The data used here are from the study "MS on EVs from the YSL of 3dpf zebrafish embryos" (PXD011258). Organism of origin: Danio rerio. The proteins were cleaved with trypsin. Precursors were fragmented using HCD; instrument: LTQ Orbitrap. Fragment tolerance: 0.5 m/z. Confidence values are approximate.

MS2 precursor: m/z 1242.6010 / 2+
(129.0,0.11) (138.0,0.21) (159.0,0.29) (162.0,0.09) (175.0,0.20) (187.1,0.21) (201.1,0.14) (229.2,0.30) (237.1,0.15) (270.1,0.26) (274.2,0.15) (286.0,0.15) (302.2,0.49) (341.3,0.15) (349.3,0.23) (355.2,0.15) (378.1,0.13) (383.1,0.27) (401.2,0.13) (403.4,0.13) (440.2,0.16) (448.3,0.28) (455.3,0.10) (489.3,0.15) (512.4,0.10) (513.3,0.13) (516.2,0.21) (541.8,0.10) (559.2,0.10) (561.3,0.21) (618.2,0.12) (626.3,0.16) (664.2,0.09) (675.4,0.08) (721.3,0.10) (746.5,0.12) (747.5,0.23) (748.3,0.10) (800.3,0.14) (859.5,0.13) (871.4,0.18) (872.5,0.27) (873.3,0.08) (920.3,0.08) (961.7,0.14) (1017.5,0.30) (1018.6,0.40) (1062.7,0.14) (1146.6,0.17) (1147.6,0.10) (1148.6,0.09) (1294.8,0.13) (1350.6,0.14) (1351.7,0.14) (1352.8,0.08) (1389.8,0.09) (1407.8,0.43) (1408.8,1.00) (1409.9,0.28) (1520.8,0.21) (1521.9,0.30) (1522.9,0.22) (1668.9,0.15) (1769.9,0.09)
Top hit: SVDLGDDDFLGGFEGTLGQIVSSR, 99%
Modifications: none
Calculated mass: 2483.1816 Da
Precursor error: +2.3 ppm
Matched intensity: 34%
Backbone bonds with an ion: 13 of 23
Source protein: Copine-3 (cpne1, A0A8M2BH47)
Protein positions: 91-114
Measured neutral mass: 2483.187 Da
Residues the ladder does not order: S1-V2, L4-F9, G12-F13, G15-T16, G18-Q19
Explained peaks: b3 at 302.2, y14 at 1407.8, y10 at 1017.5, a2 at 159.0, y4 at 448.3, y3 at 349.3, y15 at 1520.8, y5 at 561.3, b2 at 187.1, y1 at 175.0, y11 at 1146.6, a3 at 274.2, y13 at 1350.6, b8-NH3 at 800.3, y13 13C at 1351.7, y8 at 859.5, y7 at 746.5, y11 13C at 1147.6, a6 at 559.2, y14-H2O at 1389.8